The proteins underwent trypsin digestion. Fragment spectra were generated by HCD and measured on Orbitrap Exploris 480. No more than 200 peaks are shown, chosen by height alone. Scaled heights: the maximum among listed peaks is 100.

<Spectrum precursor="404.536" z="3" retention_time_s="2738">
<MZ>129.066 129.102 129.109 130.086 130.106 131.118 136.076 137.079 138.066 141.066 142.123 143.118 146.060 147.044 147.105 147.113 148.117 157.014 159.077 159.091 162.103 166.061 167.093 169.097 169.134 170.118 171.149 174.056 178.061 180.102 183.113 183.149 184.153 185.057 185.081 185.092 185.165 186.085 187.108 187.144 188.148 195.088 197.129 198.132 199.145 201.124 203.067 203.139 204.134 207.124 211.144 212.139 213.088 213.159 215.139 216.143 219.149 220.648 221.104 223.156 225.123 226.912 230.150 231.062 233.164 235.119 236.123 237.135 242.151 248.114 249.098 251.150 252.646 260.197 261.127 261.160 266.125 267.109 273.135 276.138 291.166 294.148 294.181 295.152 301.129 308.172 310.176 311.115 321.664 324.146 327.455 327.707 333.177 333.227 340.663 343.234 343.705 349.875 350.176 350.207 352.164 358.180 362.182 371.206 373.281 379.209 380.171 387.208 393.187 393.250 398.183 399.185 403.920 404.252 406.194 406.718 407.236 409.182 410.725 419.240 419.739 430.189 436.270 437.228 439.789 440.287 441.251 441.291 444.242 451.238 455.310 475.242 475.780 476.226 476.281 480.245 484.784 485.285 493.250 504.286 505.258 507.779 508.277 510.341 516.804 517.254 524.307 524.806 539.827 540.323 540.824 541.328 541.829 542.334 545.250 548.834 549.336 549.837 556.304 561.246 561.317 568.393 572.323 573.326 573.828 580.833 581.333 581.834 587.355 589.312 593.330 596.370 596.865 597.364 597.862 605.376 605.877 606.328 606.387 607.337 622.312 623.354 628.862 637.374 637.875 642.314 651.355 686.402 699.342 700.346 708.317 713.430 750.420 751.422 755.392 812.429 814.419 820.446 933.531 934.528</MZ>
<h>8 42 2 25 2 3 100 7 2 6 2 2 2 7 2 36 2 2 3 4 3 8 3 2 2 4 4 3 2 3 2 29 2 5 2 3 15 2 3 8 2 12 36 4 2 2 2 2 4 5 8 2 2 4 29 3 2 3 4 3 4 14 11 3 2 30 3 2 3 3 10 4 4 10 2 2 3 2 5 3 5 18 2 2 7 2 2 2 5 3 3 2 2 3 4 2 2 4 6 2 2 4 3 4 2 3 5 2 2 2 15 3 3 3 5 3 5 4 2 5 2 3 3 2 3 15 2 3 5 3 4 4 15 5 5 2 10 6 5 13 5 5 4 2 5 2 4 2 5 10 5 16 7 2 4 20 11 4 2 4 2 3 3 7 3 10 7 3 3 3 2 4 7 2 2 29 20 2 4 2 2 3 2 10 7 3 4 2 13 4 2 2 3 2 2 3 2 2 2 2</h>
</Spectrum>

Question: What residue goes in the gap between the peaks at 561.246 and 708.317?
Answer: Subtraction gives 147.071, which matches the residue mass of phenylalanine (F) (147.068).

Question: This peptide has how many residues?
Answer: 9 residues in total.

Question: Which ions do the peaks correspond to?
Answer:
y1-H2O	129.102
y1-NH3	130.086
y1-H2O isotope	130.106
immonium Y	136.076
immonium Y isotope	137.079
y1	147.113
y1 isotope	148.117
y4-CH4SO++	220.648
y2-CH4SO	230.150
y4++	252.646
b2	261.127
y2-H2O	276.138
y2	294.148
y2 isotope	295.152
y3-CH4SO	343.234
PLM(ox) internal	358.180
b3-H2O	380.171
b3	398.183
b3 isotope	399.185
y3	407.236
y4-CH4SO	440.287
y4-CH4SO isotope	441.291
y4	504.286
PHYF internal	545.250
b4	561.246
y5-CH4SO	587.355
y5	651.355
b5	708.317
y6-CH4SO	750.420
y6-CH4SO isotope	751.422
PHYFPL internal	755.392
y6	814.419

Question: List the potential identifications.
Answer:
- YPHYFPLM(ox)K (confidence 99%)